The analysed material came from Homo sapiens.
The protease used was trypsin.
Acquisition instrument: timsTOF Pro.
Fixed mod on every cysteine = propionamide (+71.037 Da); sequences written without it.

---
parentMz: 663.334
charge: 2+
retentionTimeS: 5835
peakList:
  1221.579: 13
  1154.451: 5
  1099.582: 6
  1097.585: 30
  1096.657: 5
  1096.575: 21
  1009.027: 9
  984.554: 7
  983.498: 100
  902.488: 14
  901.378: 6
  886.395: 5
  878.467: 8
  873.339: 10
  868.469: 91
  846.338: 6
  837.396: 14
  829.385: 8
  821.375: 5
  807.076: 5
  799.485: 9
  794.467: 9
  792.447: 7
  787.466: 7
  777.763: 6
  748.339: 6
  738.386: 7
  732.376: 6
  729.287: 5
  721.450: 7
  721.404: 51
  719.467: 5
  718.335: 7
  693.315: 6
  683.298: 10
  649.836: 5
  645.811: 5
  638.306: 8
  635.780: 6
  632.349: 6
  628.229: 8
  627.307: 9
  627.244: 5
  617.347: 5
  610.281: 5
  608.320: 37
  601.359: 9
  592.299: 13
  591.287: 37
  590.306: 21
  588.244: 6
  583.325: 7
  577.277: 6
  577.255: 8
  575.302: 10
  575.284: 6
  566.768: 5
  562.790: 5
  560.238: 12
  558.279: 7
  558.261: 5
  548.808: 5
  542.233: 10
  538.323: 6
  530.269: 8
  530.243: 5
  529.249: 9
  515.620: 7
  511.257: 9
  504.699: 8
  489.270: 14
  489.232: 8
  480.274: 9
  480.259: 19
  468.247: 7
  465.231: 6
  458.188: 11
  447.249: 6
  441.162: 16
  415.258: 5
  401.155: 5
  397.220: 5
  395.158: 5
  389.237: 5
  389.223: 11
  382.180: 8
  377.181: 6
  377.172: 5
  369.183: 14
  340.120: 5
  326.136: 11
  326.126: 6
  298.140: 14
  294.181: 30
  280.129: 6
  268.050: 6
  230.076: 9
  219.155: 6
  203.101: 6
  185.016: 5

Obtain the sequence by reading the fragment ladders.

Since the precursor at m/z 663.334 has charge 2+, its neutral mass is 1324.653 Da.

Reading from the C-terminal end, the y series starts at water plus a proton (19.018):
y2 294.181: +275.163 = a gap that may be F + K (this step gives no order)
y3 480.259: +186.078 = W
y4 608.320: +128.061 = Q
y5 721.404: +113.084 = L/I
y6 868.469: +147.065 = F
y7 983.498: +115.029 = D
y8 1096.575: +113.077 = L/I
Intact peptide (MH+) less the final y ion: 229.09 = a gap that may be D + N (this step gives no order)

From the N-terminus, the b series, with one proton (1.007) as its origin:
b2 230.076: +229.069 = a gap that may be D + N (this step gives no order)
b4 458.188: +228.112 = a gap that may be D + L/I, or E + V, or M + P (this step gives no order)
b6 718.335: +260.147 = a gap that may be F + L/I (this step gives no order)

The steps fix <gap 229.069>LDFLQW<gap 275.163>, where a mass stands for residues that they leave open. Any L could be I.

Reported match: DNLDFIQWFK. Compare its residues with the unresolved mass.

- DN: calculated 229.070, observed 229.069
- FK: calculated 275.163, observed 275.163
The peptide's calculated mass is 1324.645 Da.

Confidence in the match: 99%
Assigned peaks:
230.076 → b2
294.181 → y2
326.136 → b3-NH3
441.162 → b4-NH3
458.188 → b4
480.259 → y3
489.270 → internal LDFI
590.306 → y4-H2O
591.287 → y4-NH3
608.320 → y4
718.335 → b6
721.404 → y5
829.385 → b7-NH3
868.469 → y6
983.498 → y7
1096.575 → y8